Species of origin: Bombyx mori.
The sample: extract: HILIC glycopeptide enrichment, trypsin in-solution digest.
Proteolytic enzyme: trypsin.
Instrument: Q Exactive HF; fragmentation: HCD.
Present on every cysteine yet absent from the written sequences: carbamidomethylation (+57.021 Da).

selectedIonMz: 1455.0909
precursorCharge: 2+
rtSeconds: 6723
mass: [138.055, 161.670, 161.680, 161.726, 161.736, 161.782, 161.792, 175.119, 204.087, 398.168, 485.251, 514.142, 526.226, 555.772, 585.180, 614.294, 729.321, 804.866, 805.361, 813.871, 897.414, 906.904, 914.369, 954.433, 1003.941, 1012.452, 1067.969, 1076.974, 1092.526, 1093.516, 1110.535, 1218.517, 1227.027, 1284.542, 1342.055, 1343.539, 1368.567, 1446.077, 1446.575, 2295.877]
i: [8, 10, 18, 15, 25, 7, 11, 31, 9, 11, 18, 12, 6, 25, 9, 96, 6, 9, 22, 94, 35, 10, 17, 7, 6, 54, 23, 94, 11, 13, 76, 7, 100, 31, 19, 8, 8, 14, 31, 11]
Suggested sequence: (-17.03)-QDDDGAGDEPNADQLCDGRPADEYFR
Reliability: almost certain, 99%
Modified residues: cyclisation to pyroglutamate on the N-terminus
Elemental formula: C118H169N35O50S
Mass error: +6.7 ppm
Matched intensity: 84%
Backbone bonds with an ion: 15 of 25
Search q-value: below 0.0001
Precursor neutral mass: 2908.167 Da
Stretches of unproven order: Q1-D2, G7-D8, P10-N11, A12-D13, Q14-D17, G18-R19, P20-A21, Y24-F25
Assignments: {"y1": 175.119, "int PNAD": 398.168, "y3": 485.251, "b5": 514.142, "int PNADQ": 526.226, "b6": 585.180, "y4": 614.294, "y5": 729.321, "y13-H2O++": 804.866, "y13-NH3++": 805.361, "y13++": 813.871, "y7": 897.414, "y15++": 906.904, "y17-NH3++": 1003.941, "y17++": 1012.452, "y18-H2O++": 1067.969, "y18++": 1076.974, "y9-H2O": 1092.526, "y9-NH3": 1093.516, "y9": 1110.535, "y22-NH3++": 1218.517, "y22++": 1227.027, "y23++": 1284.542, "y24++": 1342.055, "y11-NH3": 1368.567, "prec-H2O++": 1446.077, "prec-NH3++": 1446.575, "b22": 2295.877}